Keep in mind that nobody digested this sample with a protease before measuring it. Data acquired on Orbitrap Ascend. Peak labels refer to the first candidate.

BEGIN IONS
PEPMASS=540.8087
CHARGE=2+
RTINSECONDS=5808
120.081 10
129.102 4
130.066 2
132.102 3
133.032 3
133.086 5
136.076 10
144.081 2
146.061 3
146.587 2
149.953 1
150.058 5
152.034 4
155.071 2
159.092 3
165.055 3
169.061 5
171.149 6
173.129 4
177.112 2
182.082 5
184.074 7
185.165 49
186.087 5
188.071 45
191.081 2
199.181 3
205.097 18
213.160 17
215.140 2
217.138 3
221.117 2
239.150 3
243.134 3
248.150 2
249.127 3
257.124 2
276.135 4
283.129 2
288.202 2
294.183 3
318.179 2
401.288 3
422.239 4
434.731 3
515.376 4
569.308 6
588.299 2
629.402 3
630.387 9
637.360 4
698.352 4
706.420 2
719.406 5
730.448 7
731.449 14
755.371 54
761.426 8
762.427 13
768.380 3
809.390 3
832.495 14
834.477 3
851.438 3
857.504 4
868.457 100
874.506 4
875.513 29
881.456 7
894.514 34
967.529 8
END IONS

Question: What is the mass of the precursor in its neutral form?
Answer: 1079.603 Da, calculated as (m/z − 1.00728) × 2.

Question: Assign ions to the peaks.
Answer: 294.183 [y2 +FK], 422.239 [y3 +Q], 569.308 [y4 +F], 698.352 [y5 +E], 755.371 [y6 +G], 868.457 [y7 +I], 434.731 [y7(2+)], 967.529 [y8 +V], 213.160 [b2 +IV], 129.102 [y1-H2O], 851.438 [y7-NH3], 185.165 [a2], 276.135 [int FQ], 120.081 [immonium F]

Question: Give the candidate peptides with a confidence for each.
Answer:
- IVIGEFQFK 99%

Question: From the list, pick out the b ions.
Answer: b2.

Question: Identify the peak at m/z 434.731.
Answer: The peak at m/z 434.731 comes from y7(2+), that is, the last 7 residues (IGEFQFK), charge 2+.

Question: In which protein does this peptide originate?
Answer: Myoneurin (MYNN, Q9NPC7), residues 28 to 36.

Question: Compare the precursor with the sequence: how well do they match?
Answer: That is an error of +1.2 ppm, since the calculated m/z is 540.8080.